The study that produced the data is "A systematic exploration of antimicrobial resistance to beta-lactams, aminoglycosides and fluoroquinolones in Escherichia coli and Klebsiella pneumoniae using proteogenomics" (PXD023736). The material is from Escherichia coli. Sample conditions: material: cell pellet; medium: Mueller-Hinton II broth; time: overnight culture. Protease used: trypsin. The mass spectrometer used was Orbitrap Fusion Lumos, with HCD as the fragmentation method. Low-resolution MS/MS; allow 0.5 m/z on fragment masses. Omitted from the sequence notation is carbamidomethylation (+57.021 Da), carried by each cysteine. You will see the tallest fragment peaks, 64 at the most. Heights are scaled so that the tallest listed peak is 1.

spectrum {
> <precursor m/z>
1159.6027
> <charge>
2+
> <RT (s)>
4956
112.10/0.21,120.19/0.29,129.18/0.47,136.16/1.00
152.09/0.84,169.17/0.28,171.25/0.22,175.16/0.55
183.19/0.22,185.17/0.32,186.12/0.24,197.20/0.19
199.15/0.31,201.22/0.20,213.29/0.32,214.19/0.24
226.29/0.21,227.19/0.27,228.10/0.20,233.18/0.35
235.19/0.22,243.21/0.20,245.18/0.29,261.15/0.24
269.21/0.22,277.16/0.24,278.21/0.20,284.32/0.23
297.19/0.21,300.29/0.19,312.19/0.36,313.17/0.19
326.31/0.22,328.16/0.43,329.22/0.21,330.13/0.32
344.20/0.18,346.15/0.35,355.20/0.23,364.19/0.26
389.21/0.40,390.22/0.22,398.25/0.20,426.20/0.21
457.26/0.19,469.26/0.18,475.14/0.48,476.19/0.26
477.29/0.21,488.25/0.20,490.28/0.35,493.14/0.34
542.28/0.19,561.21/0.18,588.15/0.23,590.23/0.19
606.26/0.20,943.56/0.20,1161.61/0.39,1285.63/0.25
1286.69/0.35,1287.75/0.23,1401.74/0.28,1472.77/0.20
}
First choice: no reliable match